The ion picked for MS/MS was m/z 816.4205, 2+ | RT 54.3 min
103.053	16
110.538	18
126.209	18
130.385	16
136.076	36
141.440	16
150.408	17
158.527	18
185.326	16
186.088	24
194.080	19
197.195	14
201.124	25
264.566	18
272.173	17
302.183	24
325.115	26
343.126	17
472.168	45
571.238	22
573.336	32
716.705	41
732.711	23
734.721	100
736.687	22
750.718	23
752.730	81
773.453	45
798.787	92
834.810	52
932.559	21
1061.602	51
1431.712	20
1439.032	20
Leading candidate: [+27.9949]-EGQEVEFLVTSLPR, 40%
Annotation: 272.173: y2, 325.115: b3-H2O, 343.126: b3, 472.168: b4, 571.238: b5, 573.336: y5, 932.559: y8, 1061.602: y9

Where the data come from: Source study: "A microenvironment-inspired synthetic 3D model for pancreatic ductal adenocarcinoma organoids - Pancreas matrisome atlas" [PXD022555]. Origin (species): Mus musculus. The sample: strain: C57BL/6; material: pancreas; health: normal; extract: extracellular matrix proteins. Digestion enzyme: trypsin. For these measurements the instrument was Q Exactive HF-X.